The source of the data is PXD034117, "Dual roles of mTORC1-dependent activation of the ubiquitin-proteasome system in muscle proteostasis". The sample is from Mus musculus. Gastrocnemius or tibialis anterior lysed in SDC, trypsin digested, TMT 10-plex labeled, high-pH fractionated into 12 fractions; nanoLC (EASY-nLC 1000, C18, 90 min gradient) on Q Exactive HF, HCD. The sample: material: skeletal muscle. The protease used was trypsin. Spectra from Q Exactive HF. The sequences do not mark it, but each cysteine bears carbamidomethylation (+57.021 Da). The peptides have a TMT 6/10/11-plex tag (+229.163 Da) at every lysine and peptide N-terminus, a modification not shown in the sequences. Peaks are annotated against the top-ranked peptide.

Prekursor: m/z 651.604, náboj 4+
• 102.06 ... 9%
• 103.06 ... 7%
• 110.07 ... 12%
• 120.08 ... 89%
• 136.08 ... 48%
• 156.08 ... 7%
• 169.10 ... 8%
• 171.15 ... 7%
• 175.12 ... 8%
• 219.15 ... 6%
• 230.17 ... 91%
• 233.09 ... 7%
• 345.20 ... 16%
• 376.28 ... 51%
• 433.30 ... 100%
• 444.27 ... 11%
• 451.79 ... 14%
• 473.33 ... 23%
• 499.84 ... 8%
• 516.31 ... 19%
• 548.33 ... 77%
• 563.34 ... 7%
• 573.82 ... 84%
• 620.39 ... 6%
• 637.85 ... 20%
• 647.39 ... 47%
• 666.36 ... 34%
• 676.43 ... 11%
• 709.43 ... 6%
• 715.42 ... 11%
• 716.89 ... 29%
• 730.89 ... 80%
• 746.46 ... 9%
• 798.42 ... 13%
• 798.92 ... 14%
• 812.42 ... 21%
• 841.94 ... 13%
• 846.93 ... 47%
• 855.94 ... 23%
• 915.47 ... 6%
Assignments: 376.28 (y1 +K) | 433.30 (y2 +G) | 548.33 (y3 +D) | 647.39 (y4 +V) | 746.46 (y5 +V) | 345.20 (b1 +D) | 444.27 (b2 +V) | 451.79 (b4(2+) +TK) | 516.31 (b5(2+) +E) | 573.82 (b6(2+) +D) | 637.85 (b7(2+) +Q) | 666.36 (b8(2+) +G) | 730.89 (b9(2+) +E) | 812.42 (b10(2+) +Y) | 855.94 (b11(2+) +S) | 846.93 (b11-H2O(2+)) | 102.06 (imm E) | 120.08 (imm F) | 136.08 (imm Y) | 230.17 (cleaved tag)
Candidate: DVTKEDQGEYSFVVDGK (99%)
Modified residues: only the fixed ones
Monoisotopic mass: 2602.3735 Da
Matched intensity: 81%
Backbone bonds with an ion: 15 of 16
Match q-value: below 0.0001
Source protein: Titin (Ttn, A2ASS6)
Neutral mass: 2602.387 Da
Order taken from the database: T3-K4